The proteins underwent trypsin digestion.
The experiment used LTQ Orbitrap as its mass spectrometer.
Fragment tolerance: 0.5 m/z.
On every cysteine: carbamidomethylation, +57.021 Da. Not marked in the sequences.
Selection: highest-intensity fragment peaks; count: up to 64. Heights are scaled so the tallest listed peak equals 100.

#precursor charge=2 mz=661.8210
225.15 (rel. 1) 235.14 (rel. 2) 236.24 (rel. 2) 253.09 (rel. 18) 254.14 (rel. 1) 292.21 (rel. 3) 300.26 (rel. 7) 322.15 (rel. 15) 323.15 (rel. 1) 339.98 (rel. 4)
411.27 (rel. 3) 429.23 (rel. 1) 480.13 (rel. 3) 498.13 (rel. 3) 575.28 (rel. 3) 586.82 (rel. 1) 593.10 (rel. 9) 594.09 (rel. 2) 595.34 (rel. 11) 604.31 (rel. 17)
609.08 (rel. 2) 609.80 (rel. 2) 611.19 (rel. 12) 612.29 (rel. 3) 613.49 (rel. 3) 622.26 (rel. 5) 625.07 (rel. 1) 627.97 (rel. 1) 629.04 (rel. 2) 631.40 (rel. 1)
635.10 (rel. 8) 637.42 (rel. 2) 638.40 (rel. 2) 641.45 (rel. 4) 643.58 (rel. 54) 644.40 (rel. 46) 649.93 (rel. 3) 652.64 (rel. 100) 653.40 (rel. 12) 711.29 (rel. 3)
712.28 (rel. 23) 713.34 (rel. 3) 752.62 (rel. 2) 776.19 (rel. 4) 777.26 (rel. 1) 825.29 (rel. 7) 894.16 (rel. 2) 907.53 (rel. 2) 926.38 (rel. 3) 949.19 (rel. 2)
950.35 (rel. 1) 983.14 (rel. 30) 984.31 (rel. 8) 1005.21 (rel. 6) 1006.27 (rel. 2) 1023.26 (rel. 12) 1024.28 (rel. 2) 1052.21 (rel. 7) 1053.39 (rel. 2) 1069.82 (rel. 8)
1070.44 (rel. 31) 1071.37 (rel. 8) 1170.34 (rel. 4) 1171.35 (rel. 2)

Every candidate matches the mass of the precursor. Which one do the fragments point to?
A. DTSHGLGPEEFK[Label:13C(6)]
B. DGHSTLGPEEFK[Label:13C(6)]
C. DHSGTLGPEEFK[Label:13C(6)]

C
Matched b and y ions: 10 for A, 11 for B and 15 for C.

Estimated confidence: near certain
Fragment annotation: b2-H2O+ (235.14), b2+ (253.09), y2+ (300.26), b3-H2O+ (322.15), b3+ (339.98), y3-H2O+ (411.27), b5-H2O+ (480.13), b5+ (498.13), b6-H2O+ (593.10), b6-H2O+ isotope (594.09), y11-H2O++ (595.34), y11++ (604.31), b6+ (611.19), b6+ isotope (612.29), precursor-H2O++ (652.64), y6+ (712.28), y6+ isotope (713.34), y7+ (825.29), b9+ (894.16), y8+ (926.38), y9+ (983.14), y9+ isotope (984.31), b10-H2O+ (1005.21), b10-H2O+ isotope (1006.27), b10+ (1023.26), b10+ isotope (1024.28), y10+ (1070.44), y10+ isotope (1071.37), b11+ (1170.34), b11+ isotope (1171.35)